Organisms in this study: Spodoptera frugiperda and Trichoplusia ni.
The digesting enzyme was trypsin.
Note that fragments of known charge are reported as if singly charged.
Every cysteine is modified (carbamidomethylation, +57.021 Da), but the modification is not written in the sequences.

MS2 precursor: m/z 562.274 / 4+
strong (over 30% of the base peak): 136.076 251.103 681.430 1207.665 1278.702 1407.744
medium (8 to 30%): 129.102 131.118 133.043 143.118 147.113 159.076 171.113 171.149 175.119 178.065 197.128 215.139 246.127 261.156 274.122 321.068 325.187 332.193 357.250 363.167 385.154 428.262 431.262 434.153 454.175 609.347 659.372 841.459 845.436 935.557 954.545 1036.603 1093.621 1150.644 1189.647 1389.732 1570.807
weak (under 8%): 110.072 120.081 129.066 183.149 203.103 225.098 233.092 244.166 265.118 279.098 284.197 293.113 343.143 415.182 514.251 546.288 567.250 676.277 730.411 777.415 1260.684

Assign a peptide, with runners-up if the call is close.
{"EICCLYEAGGGTGLRPHVTR": 0.99}

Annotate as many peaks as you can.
{"imm Y": 136.076, "y12": 1207.665, "y13": 1278.702, "y14": 1407.744, "y11": 1150.644, "internal-GL-CO": 143.118, "y1": 175.119, "internal-GL": 171.113, "imm C(cam)": 133.043, "y15": 1570.807, "y8": 935.557, "internal-IC": 274.122, "y5": 609.347, "y10": 1093.621, "a2": 215.139, "y14-H2O": 1389.732, "b3-H2O": 385.154, "internal-IC-CO": 246.127, "internal-TGLR": 428.262, "internal-GT": 159.076, "internal-CC": 321.068, "y12-H2O": 1189.647, "internal-ICC": 434.153, "y9": 1036.603, "internal-YE": 293.113, "imm H": 110.072, "internal-AG": 129.066, "y13-H2O": 1260.684, "internal-YE-CO": 265.118, "b5": 676.277}